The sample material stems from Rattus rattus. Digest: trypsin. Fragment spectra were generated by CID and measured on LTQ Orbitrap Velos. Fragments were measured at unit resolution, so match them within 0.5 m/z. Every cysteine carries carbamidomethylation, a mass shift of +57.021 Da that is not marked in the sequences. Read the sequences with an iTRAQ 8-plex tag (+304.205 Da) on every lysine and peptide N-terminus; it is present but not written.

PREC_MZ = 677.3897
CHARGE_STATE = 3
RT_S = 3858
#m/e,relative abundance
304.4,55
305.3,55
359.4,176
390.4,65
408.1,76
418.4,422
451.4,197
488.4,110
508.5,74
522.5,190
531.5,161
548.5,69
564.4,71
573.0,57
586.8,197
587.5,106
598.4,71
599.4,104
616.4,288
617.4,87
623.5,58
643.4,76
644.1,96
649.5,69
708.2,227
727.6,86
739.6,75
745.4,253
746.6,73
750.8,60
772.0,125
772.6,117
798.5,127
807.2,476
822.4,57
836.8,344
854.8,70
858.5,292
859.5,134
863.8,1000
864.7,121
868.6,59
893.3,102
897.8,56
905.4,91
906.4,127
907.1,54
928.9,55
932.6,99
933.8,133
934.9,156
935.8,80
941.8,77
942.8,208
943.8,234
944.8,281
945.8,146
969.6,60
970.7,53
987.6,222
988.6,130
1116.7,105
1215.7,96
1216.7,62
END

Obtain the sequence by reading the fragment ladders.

Precursor neutral mass is 2029.147 Da (m/z 677.3897, charge state 3+).

Take water plus a proton (19.018) as the start and read the y series from the C-terminus:
y 359.4: +340.4 = a gap, left open
y 488.4: +129.0 = E
y 616.4: +128.0 = Q
y 745.4: +129.0 = E
y 858.5: +113.1 = L/I
y 987.6: +129.1 = E
y 1116.7: +129.1 = E
y 1215.7: +99.0 = V
Gap from the last y ion to MH+: 814.5 = a gap, left open

Starting from a proton (1.007), the b series reads from the N-terminus:
b1 418.4: +417.4 = L/I with the terminal +304.21
b2 531.5: +113.1 = L/I

The complement of y 1215.7 lies 284.0 from b 531.5: a gap that could be F + H, or H + M(+15.99), or Q + R

From these steps alone: LL<284.0>VEELEQE<340.4>. L stands for leucine or isoleucine, which have the same mass.

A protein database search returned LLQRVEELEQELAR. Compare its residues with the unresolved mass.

284.0 = QR (calculated 284.160)
340.4 = LAR (calculated 340.222)
Its calculated mass is 2029.147 Da, and the precursor gives 2029.147.

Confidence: confident, 99%
Peaks accounted for: 359.4 y3; 488.4 y4; 616.4 y5; 745.4 y6; 858.5 y7; 987.6 y8; 1116.7 y9; 1215.7 y10; 750.8 y12(2+); 807.2 y13(2+); 418.4 b1; 531.5 b2; 522.5 b6(2+); 586.8 b7(2+); 643.4 b8(2+); 708.2 b9(2+); 772.0 b10(2+); 836.8 b11(2+); 893.3 b12(2+); 928.9 b13(2+); 598.4 y5-H2O; 969.6 y8-H2O; 390.4 a1; 599.4 y5-NH3 or y10-H2O(2+); 617.4 y5 isotope; 746.6 y6 isotope; 859.5 y7 isotope; 988.6 y8 isotope; 1216.7 y10 isotope